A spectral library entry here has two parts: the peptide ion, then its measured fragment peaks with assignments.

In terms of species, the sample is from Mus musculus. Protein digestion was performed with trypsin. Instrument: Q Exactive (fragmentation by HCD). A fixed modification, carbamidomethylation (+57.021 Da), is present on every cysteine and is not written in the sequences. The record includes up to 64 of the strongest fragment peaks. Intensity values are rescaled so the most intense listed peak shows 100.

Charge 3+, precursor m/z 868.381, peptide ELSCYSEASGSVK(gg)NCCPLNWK
197.129 <26> | 199.144 <4> | 213.033 <5> | 215.138 <100> = a2+ | 217.082 <4> = internal-SE
220.074 <5> = internal-SC-CO | 225.123 <19> = b2-H2O+ | 243.133 <26> = b2+ | 248.070 <34> = internal-SC | 251.103 <4> = internal-YS
288.118 <4> = internal-SEA | 296.106 <12> | 311.171 <13> | 312.153 <18> = b3-H2O+ | 320.124 <8>
325.187 <4> = internal-PLN | 329.181 <13> | 330.165 <4> = b3+ | 333.191 <42> = y2+ | 362.135 <4>
363.166 <19> | 381.175 <5> | 393.121 <4> = internal-SCY-H2O | 411.133 <11> = internal-SCY | 426.180 <4>
430.207 <10> = y3-NH3+ | 447.232 <31> = y3+ | 454.175 <14> | 472.185 <11> = b4-H2O+ | 544.242 <13>
635.243 <7> = b5-H2O+ | 657.371 <65> = y5+ | 667.307 <21> = y9++ | 704.276 <4> | 716.845 <10> = y10++
722.282 <5> = b6-H2O+ | 760.357 <4> = y11++ | 769.948 <4> | 788.868 <10> = y12++ | 810.874 <4>
817.400 <28> = y6+ | 832.390 <18> = y13++ | 858.228 <16> | 858.396 <20> | 923.395 <4>
932.432 <10> = y15++ | 967.930 <5> | 975.943 <30> = y16++ | 1001.452 <4> | 1048.964 <8> = y17-NH3++
1057.474 <28> = y17++ | 1091.476 <59> = y8+ | 1172.512 <4> | 1181.005 <16> = y19++ | 1225.684 <11>
1294.529 <4> | 1316.573 <9> = y9-NH3+ | 1333.612 <37> = y9+ | 1432.664 <14> = y10+ | 1520.701 <5>
1576.728 <13> = y12+ | 1663.762 <15> = y13+ | 1734.800 <4> = y14+ | 1735.797 <8> = y14+ 13C
Chance of being right: 99%

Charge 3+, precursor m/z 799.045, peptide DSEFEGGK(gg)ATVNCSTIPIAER
173.128 <1> | 175.071 <4> = a2+ | 175.119 <6> = y1+ | 183.149 <2> | 185.055 <7> = b2-H2O+
199.071 <6> = internal-SE-H2O | 203.066 <7> = b2+ | 217.081 <2> = internal-SE | 249.123 <3> = internal-EF-CO | 259.107 <1> = internal-EF-H2O
275.080 <7> = internal-NC | 277.118 <6> = internal-EF | 286.104 <1> | 293.171 <9> = y5++ | 304.161 <3> = y2+
313.097 <1> | 314.098 <24> = b3-H2O+ | 331.107 <1> | 332.108 <17> = b3+ | 357.188 <4> = y3-H2O+
375.198 <7> = y3+ | 428.224 <4> = internal-GGK(gg)A | 445.149 <1> | 461.164 <3> = b4-H2O+ | 468.218 <1>
479.176 <6> = b4+ | 488.283 <3> = y4+ | 529.271 <4> | 539.259 <1> | 557.268 <2>
568.307 <3> = y5-NH3+ | 571.322 <2> | 585.334 <100> = y5+ | 590.209 <1> = b5-H2O+ | 608.219 <3> = b5+
610.330 <2> | 628.340 <4> | 633.298 <1> | 698.305 <1> | 698.418 <14> = y6+
704.333 <1> | 739.377 <1> | 742.381 <3> | 757.384 <1> | 805.381 <1>
886.498 <26> = y8+ | 894.459 <4> = y16++ | 895.446 <2> | 902.414 <2> | 904.449 <2>
964.403 <3> = b8+ | 1033.503 <3> | 1035.427 <3> = b9+ | 1046.528 <13> = y9+ | 1118.479 <3> = b10-H2O+
1136.492 <2> = b10+ | 1143.543 <1> = y10-NH3+ | 1160.570 <18> = y10+ | 1217.545 <2> = b11-H2O+ | 1235.553 <3> = b11+
1259.649 <5> = y11+ | 1333.592 <1> | 1360.689 <6> = y12+ | 1431.732 <5> = y13+
Chance of being right: 99%